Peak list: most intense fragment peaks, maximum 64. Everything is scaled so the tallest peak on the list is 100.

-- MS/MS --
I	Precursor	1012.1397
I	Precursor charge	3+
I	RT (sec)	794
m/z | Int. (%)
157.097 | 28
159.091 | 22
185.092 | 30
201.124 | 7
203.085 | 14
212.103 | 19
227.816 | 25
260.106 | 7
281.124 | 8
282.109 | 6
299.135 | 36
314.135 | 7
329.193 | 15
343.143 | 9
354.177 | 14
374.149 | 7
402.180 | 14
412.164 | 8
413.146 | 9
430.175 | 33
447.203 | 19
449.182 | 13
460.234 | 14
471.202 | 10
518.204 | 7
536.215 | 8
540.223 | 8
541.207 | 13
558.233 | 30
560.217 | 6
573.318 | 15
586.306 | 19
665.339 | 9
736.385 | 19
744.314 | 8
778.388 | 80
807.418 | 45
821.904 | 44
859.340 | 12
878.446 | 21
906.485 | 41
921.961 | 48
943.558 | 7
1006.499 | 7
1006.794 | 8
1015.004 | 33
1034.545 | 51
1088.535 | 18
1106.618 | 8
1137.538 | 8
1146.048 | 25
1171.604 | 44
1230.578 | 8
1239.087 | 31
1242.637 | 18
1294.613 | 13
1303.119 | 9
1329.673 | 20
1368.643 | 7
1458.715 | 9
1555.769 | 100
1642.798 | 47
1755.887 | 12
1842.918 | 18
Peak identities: 329.193 -> y3; 460.234 -> y4; 573.318 -> y5; 736.385 -> y6; 807.418 -> y7; 906.485 -> y8; 1034.545 -> y9; 1171.604 -> y10; 586.306 -> y10^2+; 1242.637 -> y11; 1329.673 -> y12; 665.339 -> y12^2+; 1458.715 -> y13; 1555.769 -> y14; 778.388 -> y14^2+; 1642.798 -> y15; 821.904 -> y15^2+; 1755.887 -> y16; 878.446 -> y16^2+; 1842.918 -> y17; 921.961 -> y17^2+; 1015.004 -> y18^2+; 1088.535 -> y19^2+; 1146.048 -> y20^2+; 1239.087 -> y21^2+; 1303.119 -> y22^2+; 1368.643 -> y23^2+; 185.092 -> b2; 299.135 -> b3; 430.175 -> b4; 558.233 -> b5; 744.314 -> b6; 859.340 -> b7; 1137.538 -> y20-NH3^2+; 1230.578 -> y21-NH3^2+; 1294.613 -> y22-NH3^2+; 281.124 -> b3-H2O; 282.109 -> b3-NH3; 412.164 -> b4-H2O; 413.146 -> b4-NH3; 540.223 -> b5-H2O; 541.207 -> b5-NH3; 157.097 -> a2; 402.180 -> a4; 201.124 -> internal-SL; 212.103 -> internal-PN; 260.106 -> internal-MQ; 314.135 -> internal-SPE; 343.143 -> internal-PNM; 374.149 -> internal-NMQ; 449.182 -> internal-WDF; 471.202 -> internal-PNMQ; 536.215 -> internal-DFWS; 159.091 -> Imm-W
Top candidate: SPNMQWDFWSLSPESAHQVAYLMGPR (99%)
Chemical formula: C137H196N36O39S2
Theoretical neutral mass: 3033.3902 Da
Precursor error: +2.3 ppm
Matched intensity: 91%
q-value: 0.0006
Neutral mass: 3033.397 Da

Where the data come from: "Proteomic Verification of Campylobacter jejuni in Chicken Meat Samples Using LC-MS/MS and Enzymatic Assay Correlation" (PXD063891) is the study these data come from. Sample details: material: bacterial colonies isolated from retail chicken meat; medium: selective agar, microaerobic, 37 °C; extract: whole-cell lysate, in-gel trypsin digest. Proteins were cut into peptides with trypsin. MS/MS acquired on Orbitrap Exploris 240.